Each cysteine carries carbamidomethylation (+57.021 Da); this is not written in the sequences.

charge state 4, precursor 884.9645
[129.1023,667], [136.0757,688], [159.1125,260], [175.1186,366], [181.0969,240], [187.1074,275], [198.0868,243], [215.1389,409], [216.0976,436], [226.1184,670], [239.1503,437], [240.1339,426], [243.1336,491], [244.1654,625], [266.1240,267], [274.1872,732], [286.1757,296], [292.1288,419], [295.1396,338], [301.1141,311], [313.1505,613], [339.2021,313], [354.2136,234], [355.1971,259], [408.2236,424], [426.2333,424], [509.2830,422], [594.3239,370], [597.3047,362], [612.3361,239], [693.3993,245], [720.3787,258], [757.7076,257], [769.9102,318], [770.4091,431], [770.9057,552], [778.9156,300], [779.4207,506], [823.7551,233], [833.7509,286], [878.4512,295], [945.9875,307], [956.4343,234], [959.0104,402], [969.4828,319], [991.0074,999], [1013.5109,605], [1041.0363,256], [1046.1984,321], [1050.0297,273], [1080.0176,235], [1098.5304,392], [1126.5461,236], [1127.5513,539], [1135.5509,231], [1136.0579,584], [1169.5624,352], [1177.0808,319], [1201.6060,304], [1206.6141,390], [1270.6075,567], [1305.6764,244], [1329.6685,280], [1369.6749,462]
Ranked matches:
1) QSATGTKTDTPIQKVPQSISVVTAEEM[Oxidation]ALHQPK: fairly high
Mods: oxidation on M27; Formula: C151H254N42O53S; Bonds covered: 13 of 32; From protein: Ferrichrome outer membrane transporter/phage receptor (fhuA, P06971); Neutral mass: 3535.829 Da; Residues the ladder does not order: Q1-S2, A3-I12, K14-V15, P16-Q17, S18-V21, E26-M27, A28-L29, H30-Q31, P32-K33
Identified fragments: y1-18 = 129.10, b2-18 = 198.09, b2 = 216.10, y2 = 244.17, internal-SVV = 286.18, internal-PQS-18 = 295.14, internal-PQS = 313.15, internal-PIQ = 339.20, y3-18 = 354.21, y3-17 = 355.20, internal-PQSI = 426.23, y4 = 509.28, internal-PQSISV = 612.34, y6 = 693.40, b14-18^2+ = 720.38, b15-18^2+ = 769.91, b15-17^2+ = 770.41, b15-17^2+ M+1 = 770.91, b15^2+ = 778.92, y21^3+ = 779.42, y16^2+ = 878.45, y18-64^2+ = 959.01, y8 = 969.48, y18^2+ = 991.01, y9 = 1098.53, y10 = 1169.56, b12 = 1201.61, y11-64 = 1206.61, y11 = 1270.61, y12-64 = 1305.68, b13 = 1329.67, y12 = 1369.67

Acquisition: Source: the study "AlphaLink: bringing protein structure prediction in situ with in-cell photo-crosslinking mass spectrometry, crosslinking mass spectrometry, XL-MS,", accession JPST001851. The sample derives from Escherichia coli. The sample: run type: fraction series; strain: K12; material: cells; treatment: photo-leucine labelling and in-cell UV crosslinking; dose: 0.75 mM photo-leucine; time: 22 h growth; medium: M9 minimal medium with 0.2% glucose; extract: membrane fraction, crosslinked peptides enriched by SCX and SEC; fraction: SCX20_SEC6. Protein cleavage by trypsin. Data acquired on Orbitrap Fusion Lumos.